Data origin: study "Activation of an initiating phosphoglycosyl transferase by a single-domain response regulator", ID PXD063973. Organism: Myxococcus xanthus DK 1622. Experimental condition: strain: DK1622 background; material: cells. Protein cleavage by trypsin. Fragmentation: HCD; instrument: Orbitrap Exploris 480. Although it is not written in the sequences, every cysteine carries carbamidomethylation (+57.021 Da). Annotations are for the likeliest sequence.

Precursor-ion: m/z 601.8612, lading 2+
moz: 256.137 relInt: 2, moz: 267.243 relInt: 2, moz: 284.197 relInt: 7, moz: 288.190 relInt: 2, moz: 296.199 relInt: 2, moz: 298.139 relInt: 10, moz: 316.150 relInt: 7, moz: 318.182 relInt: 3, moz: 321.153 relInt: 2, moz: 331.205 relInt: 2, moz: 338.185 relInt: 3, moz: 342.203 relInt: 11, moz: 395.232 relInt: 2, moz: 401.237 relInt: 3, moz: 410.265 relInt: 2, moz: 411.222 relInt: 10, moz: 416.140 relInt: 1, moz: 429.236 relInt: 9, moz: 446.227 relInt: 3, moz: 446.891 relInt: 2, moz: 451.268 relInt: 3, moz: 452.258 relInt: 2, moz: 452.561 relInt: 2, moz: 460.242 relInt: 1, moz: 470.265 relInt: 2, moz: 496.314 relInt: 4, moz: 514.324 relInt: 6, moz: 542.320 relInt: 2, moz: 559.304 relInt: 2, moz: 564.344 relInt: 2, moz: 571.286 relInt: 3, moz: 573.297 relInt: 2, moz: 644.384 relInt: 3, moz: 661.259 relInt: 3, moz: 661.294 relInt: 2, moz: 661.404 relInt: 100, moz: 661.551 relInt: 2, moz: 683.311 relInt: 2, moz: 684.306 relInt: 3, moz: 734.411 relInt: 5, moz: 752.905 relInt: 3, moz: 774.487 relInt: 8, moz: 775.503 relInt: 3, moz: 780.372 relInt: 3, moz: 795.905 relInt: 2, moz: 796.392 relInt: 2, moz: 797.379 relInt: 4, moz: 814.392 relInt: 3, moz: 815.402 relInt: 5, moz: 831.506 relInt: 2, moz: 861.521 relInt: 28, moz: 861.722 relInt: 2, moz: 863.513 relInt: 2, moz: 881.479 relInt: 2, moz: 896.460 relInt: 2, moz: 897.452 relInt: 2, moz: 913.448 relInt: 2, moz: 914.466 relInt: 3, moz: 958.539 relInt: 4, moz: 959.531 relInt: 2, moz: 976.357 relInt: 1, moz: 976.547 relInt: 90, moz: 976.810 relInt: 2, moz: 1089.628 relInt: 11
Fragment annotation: y2 +YR 338.185; y3 +L 451.268; y5 +PL 661.404; y5^2 331.205; y6 +L 774.487; y7 +S 861.521; y8 +D 976.547; y9 +L 1089.628; b3 +LLD 342.203; b4 +S 429.236; b5 +L 542.320; y2-NH3 321.153; y5-NH3 644.384; y8-H2O 958.539; y8-NH3 959.531; b4-H2O 411.222; a4 401.237; a5 514.324; int LDS-H2O 298.139; int LDS 316.150
Suggested sequence: LLDSLPLLYR (0.99)
Monoisotopic mass: 1201.7071 Da; Error: +0.7 ppm; Matched intensity: 74%; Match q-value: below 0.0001; Organism: Myxococcus xanthus; Observed mass: 1201.708 Da